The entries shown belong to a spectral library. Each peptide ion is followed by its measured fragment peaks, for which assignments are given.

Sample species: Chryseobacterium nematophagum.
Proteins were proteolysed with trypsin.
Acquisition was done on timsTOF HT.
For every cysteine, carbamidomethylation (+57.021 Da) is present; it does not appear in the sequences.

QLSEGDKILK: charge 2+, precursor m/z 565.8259
(260.197, 4) y2+
(312.152, 3)
(312.158, 5) b3-NH3+
(373.279, 7) y3+
(390.134, 5)
(392.733, 3) y7-H2O++
(413.228, 12)
(418.724, 4)
(436.741, 4) y8-NH3++
(445.257, 4) y8++
(445.751, 5)
(469.772, 4)
(470.275, 4)
(497.280, 3)
(499.329, 6)
(501.374, 14) y4+
(517.223, 5)
(525.268, 8)
(528.331, 3)
(543.281, 5)
(557.306, 10) precursor-NH3++
(596.239, 5)
(602.311, 7)
(612.259, 10) b6-H2O+
(612.302, 10)
(613.253, 6) b6-NH3+
(616.404, 5) y5+
(630.310, 23)
(638.358, 5)
(657.360, 4)
(673.402, 3)
(673.423, 30) y6+
(707.369, 4)
(715.405, 4)
(723.335, 5)
(740.358, 19) b7-H2O+
(742.343, 4)
(743.400, 19)
(760.407, 3)
(784.449, 7) y7-H2O+
(784.467, 3)
(802.472, 18) y7+
(803.457, 4)
(818.416, 3)
(825.436, 3)
(825.444, 5)
(835.408, 6)
(835.431, 15)
(854.426, 26) b8-NH3+
(871.465, 4) b8+
(871.491, 3) y8-H2O+
(889.469, 6)
(889.499, 83) y8+
(890.518, 8)
(939.515, 5)
(966.530, 17) b9-H2O+
(967.498, 6) b9-NH3+
(984.541, 3) b9+
(985.534, 3)
(1002.585, 5) y9+
(1003.588, 5) y9+ isotope
(1094.610, 10)
(1112.622, 100)
(1130.642, 12) precursor+
Certainty: 99%

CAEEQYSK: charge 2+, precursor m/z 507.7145
(234.149, 9) y2+
(361.115, 10) b3+
(374.660, 9)
(379.701, 8)
(387.152, 10) int EEQ
(396.177, 9)
(397.210, 31) y3+
(398.180, 13)
(412.184, 9)
(424.726, 7)
(451.224, 11)
(489.177, 12)
(489.696, 15)
(490.166, 8) b4+
(498.718, 33)
(499.240, 10)
(518.236, 8)
(525.265, 23) y4+
(550.216, 18) int EEQY
(553.622, 10)
(558.273, 8)
(561.242, 17)
(561.255, 15)
(592.289, 9)
(600.207, 14) b5-H2O+
(617.287, 9)
(617.309, 10)
(618.214, 11) b5+
(618.236, 8)
(620.283, 9)
(636.279, 13)
(636.297, 13) y5-H2O+
(637.238, 7)
(654.309, 58) y5+
(654.319, 33)
(657.342, 11)
(680.327, 10)
(721.281, 14)
(722.273, 48)
(724.343, 12)
(739.305, 12)
(747.315, 12)
(765.336, 45) y6-H2O+
(765.355, 11)
(767.370, 10)
(768.369, 11)
(783.352, 100) y6+
(783.373, 11)
(798.320, 25)
(798.349, 10)
(800.323, 7)
(821.361, 8)
(836.375, 15) y7-H2O+
(836.390, 11)
(854.392, 41) y7+
(855.383, 17)
(900.393, 13)
(902.381, 12)
(910.356, 8)
(956.403, 20)
(997.399, 16)
(1013.417, 46)
(1014.469, 55)
(1015.489, 49)
Certainty: 99%